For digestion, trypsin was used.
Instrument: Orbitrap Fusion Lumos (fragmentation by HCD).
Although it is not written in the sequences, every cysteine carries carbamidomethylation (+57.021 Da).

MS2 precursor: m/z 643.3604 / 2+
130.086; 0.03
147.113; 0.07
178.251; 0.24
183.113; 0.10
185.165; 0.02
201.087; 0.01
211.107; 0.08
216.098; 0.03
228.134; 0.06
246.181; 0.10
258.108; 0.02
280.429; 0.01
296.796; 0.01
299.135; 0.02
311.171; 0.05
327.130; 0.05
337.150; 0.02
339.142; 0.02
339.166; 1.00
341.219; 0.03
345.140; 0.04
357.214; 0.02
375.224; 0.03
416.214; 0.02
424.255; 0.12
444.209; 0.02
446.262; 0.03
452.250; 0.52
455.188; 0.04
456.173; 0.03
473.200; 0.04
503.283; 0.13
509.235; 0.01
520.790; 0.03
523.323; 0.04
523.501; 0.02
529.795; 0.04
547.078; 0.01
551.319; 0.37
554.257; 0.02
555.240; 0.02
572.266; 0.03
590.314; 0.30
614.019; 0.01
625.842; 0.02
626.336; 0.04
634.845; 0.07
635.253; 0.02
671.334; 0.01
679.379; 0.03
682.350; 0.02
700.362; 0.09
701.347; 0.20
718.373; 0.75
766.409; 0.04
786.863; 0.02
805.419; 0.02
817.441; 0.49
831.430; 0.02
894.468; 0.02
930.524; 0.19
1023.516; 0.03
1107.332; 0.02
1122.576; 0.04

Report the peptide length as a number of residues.
12 residues.

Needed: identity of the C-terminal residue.
K (lysine).

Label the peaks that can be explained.
130.086 y1-NH3 | 147.113 y1 | 201.087 int. AE | 211.107 b2-NH3 | 216.098 int. QS | 228.134 b2 | 246.181 y2 | 258.108 int. GAE | 339.166 b3-NH3 | 341.219 int. VQL | 345.140 int. SGAE | 357.214 y3-H2O | 375.224 y3 | 446.262 y4 | 452.250 b4-NH3 | 503.283 y5 | 520.790 y10-H2O²⁺ | 529.795 y10²⁺ | 551.319 b5-NH3 | 590.314 y6 | 634.845 prec-NH3²⁺ | 679.379 b6-NH3 | 700.362 y7-H2O | 701.347 y7-NH3 | 718.373 y7 | 766.409 b7-NH3 | 817.441 y8 | 894.468 b9-NH3 | 930.524 y9 | 1023.516 b10-NH3 | 1122.576 b11-NH3

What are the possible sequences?
QVQLVQSGAEVK (99%)

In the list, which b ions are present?
b2.

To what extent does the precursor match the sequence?
The m/z should be 643.3592 in theory, so the error is +1.9 ppm.